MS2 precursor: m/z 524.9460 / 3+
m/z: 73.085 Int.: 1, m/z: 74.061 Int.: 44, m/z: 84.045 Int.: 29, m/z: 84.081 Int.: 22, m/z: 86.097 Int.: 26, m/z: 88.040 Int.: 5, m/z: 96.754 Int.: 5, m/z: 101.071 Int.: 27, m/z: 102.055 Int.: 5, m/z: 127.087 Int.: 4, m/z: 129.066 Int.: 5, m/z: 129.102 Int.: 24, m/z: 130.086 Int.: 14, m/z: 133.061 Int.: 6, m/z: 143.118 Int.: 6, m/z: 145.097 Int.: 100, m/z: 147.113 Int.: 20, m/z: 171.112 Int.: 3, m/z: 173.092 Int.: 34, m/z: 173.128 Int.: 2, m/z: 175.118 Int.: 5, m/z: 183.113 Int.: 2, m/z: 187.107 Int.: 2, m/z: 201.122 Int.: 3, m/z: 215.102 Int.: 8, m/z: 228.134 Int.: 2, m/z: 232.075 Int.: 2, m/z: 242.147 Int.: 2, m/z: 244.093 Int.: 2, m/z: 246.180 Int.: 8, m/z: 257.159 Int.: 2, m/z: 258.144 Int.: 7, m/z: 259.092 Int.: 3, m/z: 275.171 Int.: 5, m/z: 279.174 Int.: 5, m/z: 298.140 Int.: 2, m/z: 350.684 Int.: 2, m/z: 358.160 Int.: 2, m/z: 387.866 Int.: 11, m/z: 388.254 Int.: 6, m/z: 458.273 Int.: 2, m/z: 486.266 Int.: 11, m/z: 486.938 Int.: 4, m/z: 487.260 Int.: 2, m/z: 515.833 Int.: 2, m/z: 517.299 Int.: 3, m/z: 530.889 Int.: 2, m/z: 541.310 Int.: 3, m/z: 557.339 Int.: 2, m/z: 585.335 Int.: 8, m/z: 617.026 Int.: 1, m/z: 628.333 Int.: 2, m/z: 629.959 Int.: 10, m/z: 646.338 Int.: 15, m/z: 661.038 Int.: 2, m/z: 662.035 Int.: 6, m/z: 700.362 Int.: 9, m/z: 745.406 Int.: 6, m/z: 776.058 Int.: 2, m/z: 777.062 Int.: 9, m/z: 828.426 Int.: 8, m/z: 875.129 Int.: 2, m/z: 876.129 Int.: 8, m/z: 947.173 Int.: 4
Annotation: y1 (147.11) | y1++ (74.06) | y2 (275.17) | y3 (388.25) | y4 (517.30) | y5 (646.34) | y6 (745.41) | b4 (486.27) | b5 (585.34) | b6 (700.36) | b6++ (350.68) | b7 (828.43) | y1-H2O (129.10) | y1-NH3 (130.09) | y2-H2O (257.16) | y2-NH3 (258.14) | y5-H2O (628.33) | b2-NH3++ (127.09) | a4 (458.27) | a5 (557.34) | VEE internal (358.16) | Imm-E-H2O (84.05) | Imm-K-NH3 (84.08) | Imm-L/I (86.10) | Imm-D (88.04) | Imm-Q (101.07) | Imm-E (102.06)
Candidate sequences:
#1 IRDTVDQVEELQK: 99%
Mods: none; Elemental formula: C66H113N19O25; Calculated mass: 1571.8155 Da; Explained intensity: 53%; From protein: Dynein heavy chain, cytosolic (TRIADDRAFT_24890, B3RXD8); Position in protein: 3210-3222; Measured neutral mass: 1571.816 Da; Order not shown by the fragments: I1-T4

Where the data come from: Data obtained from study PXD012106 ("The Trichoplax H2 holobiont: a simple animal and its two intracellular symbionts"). The sample comes from Trichoplax sp. H2. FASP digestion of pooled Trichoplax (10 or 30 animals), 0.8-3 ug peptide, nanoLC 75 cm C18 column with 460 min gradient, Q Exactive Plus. Experimental condition: material: whole animals. The proteins underwent trypsin digestion. The fragmentation method was HCD.